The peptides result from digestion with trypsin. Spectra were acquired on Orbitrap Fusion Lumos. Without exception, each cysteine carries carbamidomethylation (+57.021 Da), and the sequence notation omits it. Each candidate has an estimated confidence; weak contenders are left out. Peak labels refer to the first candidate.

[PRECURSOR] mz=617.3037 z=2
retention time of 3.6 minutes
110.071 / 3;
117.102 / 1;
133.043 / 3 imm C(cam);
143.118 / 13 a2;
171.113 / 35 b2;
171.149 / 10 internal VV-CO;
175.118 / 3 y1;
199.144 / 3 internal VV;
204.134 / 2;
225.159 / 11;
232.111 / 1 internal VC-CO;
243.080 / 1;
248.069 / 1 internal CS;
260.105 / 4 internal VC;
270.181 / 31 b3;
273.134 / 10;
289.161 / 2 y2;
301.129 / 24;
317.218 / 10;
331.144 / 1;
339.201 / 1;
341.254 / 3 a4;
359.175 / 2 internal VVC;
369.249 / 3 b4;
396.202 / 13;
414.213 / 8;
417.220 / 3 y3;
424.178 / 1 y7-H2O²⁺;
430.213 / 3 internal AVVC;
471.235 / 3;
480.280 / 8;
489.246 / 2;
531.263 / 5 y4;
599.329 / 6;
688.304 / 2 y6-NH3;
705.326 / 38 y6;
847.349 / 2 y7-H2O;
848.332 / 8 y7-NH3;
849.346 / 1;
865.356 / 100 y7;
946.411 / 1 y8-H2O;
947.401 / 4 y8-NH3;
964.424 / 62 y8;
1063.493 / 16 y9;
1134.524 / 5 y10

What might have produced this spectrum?
VAVVCSSNQNR [secure, 99%]

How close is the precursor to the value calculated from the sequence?
By calculation the m/z is 617.3039, which means an error of -0.3 ppm.

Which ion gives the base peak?
The signal at m/z 865.356 is annotated y7: the last 7 residues (CSSNQNR), charge 1+.

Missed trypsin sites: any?
The peptide contains none.